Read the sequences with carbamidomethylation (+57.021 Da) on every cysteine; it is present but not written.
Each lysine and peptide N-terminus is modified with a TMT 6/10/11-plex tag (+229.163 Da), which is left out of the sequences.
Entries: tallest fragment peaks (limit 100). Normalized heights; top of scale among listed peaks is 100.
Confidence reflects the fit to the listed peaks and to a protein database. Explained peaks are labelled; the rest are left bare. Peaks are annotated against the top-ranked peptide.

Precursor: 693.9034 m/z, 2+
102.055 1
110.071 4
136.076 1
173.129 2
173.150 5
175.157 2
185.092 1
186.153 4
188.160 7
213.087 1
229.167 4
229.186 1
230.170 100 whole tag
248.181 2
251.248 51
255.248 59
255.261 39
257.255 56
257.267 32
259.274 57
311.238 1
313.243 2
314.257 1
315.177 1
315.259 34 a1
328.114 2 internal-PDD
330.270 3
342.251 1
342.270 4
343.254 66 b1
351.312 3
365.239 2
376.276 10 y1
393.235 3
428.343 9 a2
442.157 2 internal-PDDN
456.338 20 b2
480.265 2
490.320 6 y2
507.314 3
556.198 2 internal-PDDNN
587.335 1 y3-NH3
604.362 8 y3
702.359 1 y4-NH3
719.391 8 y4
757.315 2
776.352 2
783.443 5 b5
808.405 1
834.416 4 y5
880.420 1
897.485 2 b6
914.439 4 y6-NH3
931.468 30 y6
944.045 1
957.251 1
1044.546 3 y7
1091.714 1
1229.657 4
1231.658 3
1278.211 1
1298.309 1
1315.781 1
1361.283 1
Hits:
#1 LIPDDNNK, probability 0.99
Chemical formula: C55[13C]8H105N13[15N]2O19
Intensity explained: 46%
Cleavages seen: 7 of 7

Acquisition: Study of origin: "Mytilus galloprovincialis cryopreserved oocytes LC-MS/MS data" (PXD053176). The origin of the sample is Mytilus galloprovincialis. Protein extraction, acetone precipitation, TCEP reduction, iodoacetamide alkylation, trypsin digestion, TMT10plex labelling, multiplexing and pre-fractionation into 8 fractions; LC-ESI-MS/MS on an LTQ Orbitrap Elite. Experimental condition: material: oocytes; multiplexed conditions: seawater control, DMSO 1.5 M, ethylene glycol 1.5 M, each cryoprotectant with flash freezing or monitored slow freezing; fraction: 4. The enzyme used for digestion was trypsin. Measured on LTQ Orbitrap Elite.